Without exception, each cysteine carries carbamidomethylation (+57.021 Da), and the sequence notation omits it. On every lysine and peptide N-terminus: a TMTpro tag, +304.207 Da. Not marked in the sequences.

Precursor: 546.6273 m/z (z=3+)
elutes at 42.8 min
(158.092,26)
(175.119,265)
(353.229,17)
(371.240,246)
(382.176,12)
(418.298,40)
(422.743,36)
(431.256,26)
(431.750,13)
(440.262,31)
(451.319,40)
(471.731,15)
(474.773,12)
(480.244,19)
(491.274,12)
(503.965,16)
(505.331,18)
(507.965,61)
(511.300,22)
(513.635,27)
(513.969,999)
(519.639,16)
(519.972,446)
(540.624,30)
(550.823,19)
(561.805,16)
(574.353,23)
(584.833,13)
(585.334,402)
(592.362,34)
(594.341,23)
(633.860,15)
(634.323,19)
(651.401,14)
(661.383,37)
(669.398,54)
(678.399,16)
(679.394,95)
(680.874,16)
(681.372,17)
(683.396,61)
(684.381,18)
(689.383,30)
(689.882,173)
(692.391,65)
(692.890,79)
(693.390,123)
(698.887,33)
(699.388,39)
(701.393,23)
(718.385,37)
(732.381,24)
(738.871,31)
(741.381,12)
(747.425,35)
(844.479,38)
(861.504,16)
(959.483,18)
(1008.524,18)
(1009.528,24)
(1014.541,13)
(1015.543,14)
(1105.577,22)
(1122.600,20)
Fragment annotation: 175.119 (y1 +R); 371.240 (y3 +PV); 959.483 (y8); 480.244 (y8++); 418.298 (b1 +L); 505.331 (b2 +S); 592.362 (b3 +S); 679.394 (b4 +S); 550.823 (b8++); 634.323 (b9++ +S(ph)); 732.381 (b11++ +PV); 158.092 (y1-NH3); 353.229 (y3-H2O); 440.262 (y4-H3PO4); 511.300 (y5-H3PO4); 861.504 (y8-H3PO4); 431.256 (y8-H3PO4++); 471.731 (y8-NH3++); 474.773 (y9-H3PO4++); 1122.600 (y11-H3PO4); 561.805 (y11-H3PO4++); 574.353 (b3-H2O); 661.383 (b4-H2O); 585.334 (b9-H3PO4++); 633.860 (b10-H3PO4++); 683.396 (b11-H3PO4++); 651.401 (a4); 513.969 (precursor-H3PO4+++); 540.624 (precursor-H2O+++)
Peptide candidates:
#1 LSSSPPRAS(ph)PVR | 99%
Theoretical neutral mass: 1636.8623 Da
Precursor mass error: -1.3 ppm
Share of listed intensity explained: 61%
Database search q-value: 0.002
Taxon: Homo sapiens
Measured neutral mass: 1636.860 Da

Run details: Species: Homo sapiens. The sample: run type: fraction series; extract: Fe-NTA phosphopeptide enrichment; fraction: 22. Protease: trypsin. MS instrument: Orbitrap Ascend | fragmentation: HCD.